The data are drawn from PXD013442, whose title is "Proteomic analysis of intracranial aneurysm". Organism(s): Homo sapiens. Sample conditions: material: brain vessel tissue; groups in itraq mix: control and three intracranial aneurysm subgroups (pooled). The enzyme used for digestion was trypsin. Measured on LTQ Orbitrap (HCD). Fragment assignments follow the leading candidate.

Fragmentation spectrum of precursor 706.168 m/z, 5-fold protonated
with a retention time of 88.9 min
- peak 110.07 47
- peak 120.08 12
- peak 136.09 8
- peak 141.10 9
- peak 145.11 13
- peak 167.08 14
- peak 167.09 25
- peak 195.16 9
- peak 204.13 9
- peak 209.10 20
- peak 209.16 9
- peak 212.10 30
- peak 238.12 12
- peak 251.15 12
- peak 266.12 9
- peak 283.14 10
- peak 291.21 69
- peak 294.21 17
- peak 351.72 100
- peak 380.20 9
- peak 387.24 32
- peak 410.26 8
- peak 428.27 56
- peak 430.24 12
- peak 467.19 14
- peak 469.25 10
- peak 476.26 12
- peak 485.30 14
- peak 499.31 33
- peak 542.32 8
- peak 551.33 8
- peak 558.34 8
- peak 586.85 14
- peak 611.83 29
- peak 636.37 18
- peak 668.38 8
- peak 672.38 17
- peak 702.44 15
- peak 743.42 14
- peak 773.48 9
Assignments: 291.21 = y1 | 428.27 = y2 | 499.31 = y3 | 636.37 = y4 | 476.26 = y7(2+) | 611.83 = y10(2+) | 668.38 = y11(2+) | 672.38 = b4 | 410.26 = y2-H2O | 209.10 = int. AH | 212.10 = int. PN | 251.15 = int. LH | 283.14 = int. PNA | 467.19 = int. HVDD | 110.07 = immonium H | 145.11 = cleaved tag
Best hit: [+144.1021]-K[+114.0317]VADALTNAVAHVDDMPNALSALSDLHAHK[+144.1021]
Match confidence: tentative, 40%
Not ruled out: none close
Precursor neutral mass: 3525.804 Da